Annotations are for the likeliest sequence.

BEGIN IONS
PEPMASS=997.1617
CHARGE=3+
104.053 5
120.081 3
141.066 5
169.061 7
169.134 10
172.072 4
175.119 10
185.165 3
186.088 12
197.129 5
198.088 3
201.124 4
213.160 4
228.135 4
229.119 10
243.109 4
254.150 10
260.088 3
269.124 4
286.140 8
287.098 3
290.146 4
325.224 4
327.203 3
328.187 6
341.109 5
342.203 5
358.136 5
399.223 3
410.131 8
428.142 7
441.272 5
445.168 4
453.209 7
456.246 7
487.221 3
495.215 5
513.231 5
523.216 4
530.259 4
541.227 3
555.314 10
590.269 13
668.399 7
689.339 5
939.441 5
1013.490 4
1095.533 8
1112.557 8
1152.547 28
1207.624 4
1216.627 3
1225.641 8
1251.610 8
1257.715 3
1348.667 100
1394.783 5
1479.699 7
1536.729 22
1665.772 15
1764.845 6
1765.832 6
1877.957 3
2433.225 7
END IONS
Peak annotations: Imm-M (104.05), b2-NH3 (169.06), int(PV-CO) (169.13), int(NG) (172.07), y1 (175.12), int(IV-CO) (185.17), b2 (186.09), int(PV) (197.13), int(SI) (201.12), int(IV) (213.16), int(IGG) (228.14), int(VE) (229.12), b3 (243.11), int(PVG) (254.15), int(GDS) (260.09), int(VEG) (286.14), int(NGD) (287.10), y2 (290.15), int(GGIV) (327.20), int(VEV) (328.19), b4-NH3 (341.11), int(IVE) (342.20), b4 (358.14), int(GIVE) (399.22), b5-NH3 (428.14), int(IVEV) (441.27), b5 (445.17), y3 (453.21), b6-NH3 (541.23), y4 (590.27), y5 (689.34), y7 (939.44), b11 (1013.49), y9 (1095.53), b12 (1112.56), y10 (1152.55), b13-H2O (1207.62), y23²⁺ (1216.63), b13 (1225.64), y11 (1251.61), y12 (1348.67), y13 (1479.70), y14 (1536.73), y15 (1665.77), y16 (1764.85)
Proposed sequence: ANGDSIGGIVEVIVEGMPVGVGSYVHYDR
Reliability: 0.99
Not ruled out: none in contention
PTMs: none | Calculated mass: 2988.4651 Da | Precursor error: -0.6 ppm | Matched intensity: 81% | Bond coverage: 21 of 28 | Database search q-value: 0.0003 | From protein: Chorismate synthase (aroC, P31104) | Neutral mass: 2988.463 Da | Stretches of unproven order: A1-N2, G7-E11, V21-G22, S23-Y24

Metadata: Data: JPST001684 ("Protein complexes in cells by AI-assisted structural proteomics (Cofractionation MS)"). The material is from Bacillus subtilis subsp. subtilis str. 168. Sample details: strain: 168. The peptides result from digestion with trypsin. What were the spectra measured on? Q Exactive.